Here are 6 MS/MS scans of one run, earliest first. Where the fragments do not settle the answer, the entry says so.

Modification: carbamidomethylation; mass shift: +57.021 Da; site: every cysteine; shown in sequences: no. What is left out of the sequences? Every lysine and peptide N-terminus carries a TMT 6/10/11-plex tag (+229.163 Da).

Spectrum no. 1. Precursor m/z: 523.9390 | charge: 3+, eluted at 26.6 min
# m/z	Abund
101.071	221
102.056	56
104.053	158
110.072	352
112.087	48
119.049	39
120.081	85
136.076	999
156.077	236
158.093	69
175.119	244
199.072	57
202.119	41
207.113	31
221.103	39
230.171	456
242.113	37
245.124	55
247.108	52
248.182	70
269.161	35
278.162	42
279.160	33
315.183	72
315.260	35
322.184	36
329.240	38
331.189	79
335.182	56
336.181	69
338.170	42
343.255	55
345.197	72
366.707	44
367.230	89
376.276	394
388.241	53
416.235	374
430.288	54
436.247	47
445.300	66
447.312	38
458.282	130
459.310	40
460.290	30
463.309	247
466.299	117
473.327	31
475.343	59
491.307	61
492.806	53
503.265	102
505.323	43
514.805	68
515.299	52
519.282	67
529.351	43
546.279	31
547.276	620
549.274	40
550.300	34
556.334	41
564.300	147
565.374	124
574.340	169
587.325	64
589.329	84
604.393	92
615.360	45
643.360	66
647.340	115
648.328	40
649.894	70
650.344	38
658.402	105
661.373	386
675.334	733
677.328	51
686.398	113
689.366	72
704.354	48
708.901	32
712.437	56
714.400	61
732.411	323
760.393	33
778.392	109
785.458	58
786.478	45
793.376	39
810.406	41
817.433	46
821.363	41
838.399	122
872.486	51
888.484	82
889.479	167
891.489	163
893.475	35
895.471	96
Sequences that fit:
- DAMQYASE[-18.0106]SK (80%)
- DAMQYAS[-18.0106]ESK (5%)
Positional isomers that this scan does not fully resolve.
Source protein: Clathrin heavy chain 1 (Cltc, P11442)
What each peak is (best match):
101.071  immonium Q
104.053  immonium M
136.076  immonium Y
199.072  SE[-18.0106] internal
230.171  whole tag
279.160  y3-NH3^2
322.184  y4-H2O^2
331.189  y4^2
345.197  b1
366.707  y5^2
376.276  y1
388.241  a2
416.235  b2
445.300  y2-H2O
463.309  y2
503.265  y7-H2O^2
519.282  a3
547.276  b3
556.334  y3-H2O
574.340  y3
643.360  y4-H2O
647.340  a4
661.373  y4
675.334  b4
714.400  y5-H2O
732.411  y5
810.406  a5
821.363  b5-NH3
838.399  b5
895.471  y6

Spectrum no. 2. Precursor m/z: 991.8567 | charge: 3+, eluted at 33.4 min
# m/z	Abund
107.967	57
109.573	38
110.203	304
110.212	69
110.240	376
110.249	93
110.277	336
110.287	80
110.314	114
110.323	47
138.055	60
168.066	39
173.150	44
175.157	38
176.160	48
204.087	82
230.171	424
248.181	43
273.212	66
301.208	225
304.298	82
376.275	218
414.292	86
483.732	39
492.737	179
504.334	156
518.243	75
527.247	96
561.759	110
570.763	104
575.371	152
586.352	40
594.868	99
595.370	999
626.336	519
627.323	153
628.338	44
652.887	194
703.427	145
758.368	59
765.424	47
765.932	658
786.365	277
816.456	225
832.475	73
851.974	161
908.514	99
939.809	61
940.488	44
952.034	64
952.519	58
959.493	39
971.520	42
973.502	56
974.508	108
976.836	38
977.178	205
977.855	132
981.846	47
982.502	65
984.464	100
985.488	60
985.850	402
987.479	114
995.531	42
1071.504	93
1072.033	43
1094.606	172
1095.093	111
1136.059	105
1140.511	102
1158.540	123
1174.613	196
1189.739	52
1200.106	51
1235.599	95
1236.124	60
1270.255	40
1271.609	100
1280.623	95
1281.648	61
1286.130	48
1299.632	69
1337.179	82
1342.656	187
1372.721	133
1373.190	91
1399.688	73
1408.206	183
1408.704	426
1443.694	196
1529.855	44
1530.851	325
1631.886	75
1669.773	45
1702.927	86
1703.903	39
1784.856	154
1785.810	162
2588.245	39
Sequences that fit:
- AIN[-17.0265]DCPTSSLATPEDKEQAQK (75%)
What each peak is:
230.171  whole tag
273.212  a1
301.208  b1
376.275  y1
414.292  b2
504.334  y2
575.371  y3
586.352  y6-H2O^2
595.370  y6^2
626.336  b4
652.887  y7^2
703.427  y4
758.368  a5
765.932  y9^2
786.365  b5
816.456  y10^2
832.475  y5
851.974  y11^2
908.514  y12^2
952.034  y13^2
984.464  b7
985.850  precursor-H2O^3
995.531  y14^2
1071.504  b8
1094.606  y16^2
1136.059  b17^2
1140.511  b9-H2O
1158.540  b9
1174.613  y17^2
1189.739  y6
1200.106  b18^2
1235.599  b19^2
1271.609  b10
1280.623  y19^2
1299.632  b20^2
1337.179  y20^2
1342.656  b11
1443.694  b12
1530.851  y9
1631.886  y10
1669.773  b14
1702.927  y11
1784.856  b15

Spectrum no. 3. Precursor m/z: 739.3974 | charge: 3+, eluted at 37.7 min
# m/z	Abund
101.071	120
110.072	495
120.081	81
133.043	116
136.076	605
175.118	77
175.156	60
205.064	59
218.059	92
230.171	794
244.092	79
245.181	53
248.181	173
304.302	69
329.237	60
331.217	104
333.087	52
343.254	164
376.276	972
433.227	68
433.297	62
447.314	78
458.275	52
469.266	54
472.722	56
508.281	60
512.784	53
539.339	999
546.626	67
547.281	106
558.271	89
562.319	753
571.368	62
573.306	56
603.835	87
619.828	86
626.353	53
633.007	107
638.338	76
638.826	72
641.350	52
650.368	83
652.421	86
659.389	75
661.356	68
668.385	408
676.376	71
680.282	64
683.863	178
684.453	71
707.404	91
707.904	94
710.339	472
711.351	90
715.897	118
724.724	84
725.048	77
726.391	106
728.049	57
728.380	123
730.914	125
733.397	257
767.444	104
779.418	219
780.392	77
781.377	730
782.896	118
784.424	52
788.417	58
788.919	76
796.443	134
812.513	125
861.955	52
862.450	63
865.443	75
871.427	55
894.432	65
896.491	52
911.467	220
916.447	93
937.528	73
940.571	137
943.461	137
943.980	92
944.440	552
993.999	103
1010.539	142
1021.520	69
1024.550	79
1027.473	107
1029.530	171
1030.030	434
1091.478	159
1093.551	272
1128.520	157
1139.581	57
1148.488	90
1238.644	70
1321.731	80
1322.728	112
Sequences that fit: not identified

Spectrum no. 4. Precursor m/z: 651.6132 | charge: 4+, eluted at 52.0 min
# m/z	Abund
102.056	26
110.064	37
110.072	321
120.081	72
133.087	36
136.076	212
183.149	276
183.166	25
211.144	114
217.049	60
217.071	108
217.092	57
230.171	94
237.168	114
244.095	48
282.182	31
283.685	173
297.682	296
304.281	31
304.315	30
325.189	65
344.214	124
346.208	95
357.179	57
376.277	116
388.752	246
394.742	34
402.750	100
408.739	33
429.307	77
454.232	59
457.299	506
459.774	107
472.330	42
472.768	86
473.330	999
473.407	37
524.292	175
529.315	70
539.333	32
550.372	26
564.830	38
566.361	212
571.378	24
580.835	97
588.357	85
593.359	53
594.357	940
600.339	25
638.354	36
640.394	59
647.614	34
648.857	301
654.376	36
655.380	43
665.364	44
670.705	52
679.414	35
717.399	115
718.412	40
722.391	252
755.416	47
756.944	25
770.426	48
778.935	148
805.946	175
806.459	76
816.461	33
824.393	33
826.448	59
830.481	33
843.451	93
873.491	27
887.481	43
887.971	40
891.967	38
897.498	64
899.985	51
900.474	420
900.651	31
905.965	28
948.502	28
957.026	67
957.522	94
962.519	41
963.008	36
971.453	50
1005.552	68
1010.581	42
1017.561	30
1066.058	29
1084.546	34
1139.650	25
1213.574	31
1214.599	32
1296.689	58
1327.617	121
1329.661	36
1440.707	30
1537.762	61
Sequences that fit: unassigned

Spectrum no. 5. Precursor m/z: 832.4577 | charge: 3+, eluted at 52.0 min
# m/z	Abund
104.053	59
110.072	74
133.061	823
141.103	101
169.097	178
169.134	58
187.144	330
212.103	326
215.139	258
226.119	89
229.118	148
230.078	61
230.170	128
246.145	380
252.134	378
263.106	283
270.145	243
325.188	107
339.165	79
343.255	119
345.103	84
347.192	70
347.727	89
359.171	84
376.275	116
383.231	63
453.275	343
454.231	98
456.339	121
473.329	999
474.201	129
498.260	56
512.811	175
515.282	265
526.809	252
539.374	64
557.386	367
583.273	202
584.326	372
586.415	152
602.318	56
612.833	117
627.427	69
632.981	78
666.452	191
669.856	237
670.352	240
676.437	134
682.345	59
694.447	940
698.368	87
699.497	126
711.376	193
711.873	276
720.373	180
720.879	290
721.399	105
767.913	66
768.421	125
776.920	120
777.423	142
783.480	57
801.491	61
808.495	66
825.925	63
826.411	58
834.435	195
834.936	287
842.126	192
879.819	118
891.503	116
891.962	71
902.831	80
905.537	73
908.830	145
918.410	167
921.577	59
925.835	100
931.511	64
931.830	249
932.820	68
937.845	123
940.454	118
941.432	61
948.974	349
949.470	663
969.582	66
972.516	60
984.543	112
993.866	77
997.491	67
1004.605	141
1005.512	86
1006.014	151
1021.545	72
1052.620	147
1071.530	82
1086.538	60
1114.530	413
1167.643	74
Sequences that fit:
- DMEDPTPVPNIEEVLLPK via the M+1 peak (65%)
What each peak is:
104.053  immonium M
230.170  whole tag
376.275  y1
473.329  y2
586.415  y3
699.497  y4
918.410  b6
1086.538  a8
1114.530  b8

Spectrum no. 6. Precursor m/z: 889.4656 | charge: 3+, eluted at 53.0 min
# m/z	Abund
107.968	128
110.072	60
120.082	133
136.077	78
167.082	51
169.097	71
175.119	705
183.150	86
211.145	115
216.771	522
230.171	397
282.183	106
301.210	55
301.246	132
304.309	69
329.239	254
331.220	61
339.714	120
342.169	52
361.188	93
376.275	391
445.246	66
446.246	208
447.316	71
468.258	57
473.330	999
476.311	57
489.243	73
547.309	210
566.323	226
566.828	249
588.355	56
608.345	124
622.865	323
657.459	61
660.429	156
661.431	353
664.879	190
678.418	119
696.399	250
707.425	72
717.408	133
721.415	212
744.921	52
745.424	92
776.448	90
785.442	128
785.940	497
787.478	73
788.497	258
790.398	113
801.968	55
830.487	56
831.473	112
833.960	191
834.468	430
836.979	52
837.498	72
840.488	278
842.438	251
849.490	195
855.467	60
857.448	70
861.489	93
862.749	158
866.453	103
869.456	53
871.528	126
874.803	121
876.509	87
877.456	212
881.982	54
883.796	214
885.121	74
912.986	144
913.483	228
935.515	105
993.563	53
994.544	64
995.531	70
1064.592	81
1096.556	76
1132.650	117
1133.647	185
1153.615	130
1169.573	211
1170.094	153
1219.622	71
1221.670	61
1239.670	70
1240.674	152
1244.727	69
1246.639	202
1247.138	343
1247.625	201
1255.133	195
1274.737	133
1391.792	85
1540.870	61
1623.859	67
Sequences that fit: unidentified

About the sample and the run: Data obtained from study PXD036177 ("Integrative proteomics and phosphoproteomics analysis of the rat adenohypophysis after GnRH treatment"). Sample source (organism): Rattus norvegicus. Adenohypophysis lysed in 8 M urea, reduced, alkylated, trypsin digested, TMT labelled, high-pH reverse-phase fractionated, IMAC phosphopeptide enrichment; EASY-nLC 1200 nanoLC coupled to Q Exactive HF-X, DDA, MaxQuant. Conditions of this sample: material: adenohypophysis; multiplexed conditions: negative control and GnRH (gonadorelin) treated. Proteins were digested with trypsin. Fragmented by HCD.